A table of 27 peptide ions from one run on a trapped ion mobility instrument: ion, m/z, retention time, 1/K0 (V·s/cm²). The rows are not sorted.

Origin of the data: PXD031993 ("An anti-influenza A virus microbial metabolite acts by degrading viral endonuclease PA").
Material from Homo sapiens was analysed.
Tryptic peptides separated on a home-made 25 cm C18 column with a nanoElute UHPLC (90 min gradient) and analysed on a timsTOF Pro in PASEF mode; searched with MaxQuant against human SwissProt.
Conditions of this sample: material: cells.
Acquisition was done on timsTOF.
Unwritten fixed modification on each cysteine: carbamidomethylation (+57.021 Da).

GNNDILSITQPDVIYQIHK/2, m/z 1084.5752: 63.5 min, 1/K0 1.248
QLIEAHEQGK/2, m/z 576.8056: 8.6 min, 1/K0 0.908
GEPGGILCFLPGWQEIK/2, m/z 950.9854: 85.8 min, 1/K0 1.132
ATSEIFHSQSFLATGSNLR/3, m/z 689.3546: 49.5 min, 1/K0 0.977
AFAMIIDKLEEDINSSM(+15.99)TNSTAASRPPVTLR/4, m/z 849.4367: 77.0 min, 1/K0 1.062
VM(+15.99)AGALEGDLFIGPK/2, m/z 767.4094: 59.2 min, 1/K0 1.055
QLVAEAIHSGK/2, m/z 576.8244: 16.4 min, 1/K0 0.942
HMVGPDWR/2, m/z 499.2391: 20.9 min, 1/K0 0.847
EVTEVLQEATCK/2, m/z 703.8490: 34.6 min, 1/K0 0.982
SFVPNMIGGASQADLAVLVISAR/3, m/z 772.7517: 85.9 min, 1/K0 1.027
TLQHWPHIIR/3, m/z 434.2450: 29.9 min, 1/K0 0.796
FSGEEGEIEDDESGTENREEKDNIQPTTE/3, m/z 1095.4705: 27.9 min, 1/K0 1.042
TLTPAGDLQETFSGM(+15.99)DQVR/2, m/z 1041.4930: 52.2 min, 1/K0 1.178
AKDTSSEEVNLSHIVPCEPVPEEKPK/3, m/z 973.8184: 40.1 min, 1/K0 1.149
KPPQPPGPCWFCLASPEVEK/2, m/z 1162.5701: 61.4 min, 1/K0 1.270
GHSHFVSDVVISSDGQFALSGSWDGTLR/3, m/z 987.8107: 70.1 min, 1/K0 1.062
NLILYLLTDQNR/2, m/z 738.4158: 81.6 min, 1/K0 1.025
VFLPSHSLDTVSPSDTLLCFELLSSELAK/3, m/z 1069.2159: 88.9 min, 1/K0 1.108
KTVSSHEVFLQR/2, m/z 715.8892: 14.2 min, 1/K0 1.017
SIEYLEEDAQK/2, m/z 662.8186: 30.1 min, 1/K0 0.959
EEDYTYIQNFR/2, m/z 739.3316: 44.8 min, 1/K0 1.032
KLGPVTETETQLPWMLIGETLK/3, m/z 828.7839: 83.5 min, 1/K0 0.978
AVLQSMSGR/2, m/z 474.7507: 17.0 min, 1/K0 0.821
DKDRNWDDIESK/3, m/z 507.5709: 15.6 min, 1/K0 0.772
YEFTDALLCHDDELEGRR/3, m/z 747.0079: 51.2 min, 1/K0 0.957
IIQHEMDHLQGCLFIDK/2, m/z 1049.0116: 44.9 min, 1/K0 1.262
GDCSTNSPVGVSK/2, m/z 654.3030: 10.5 min, 1/K0 0.935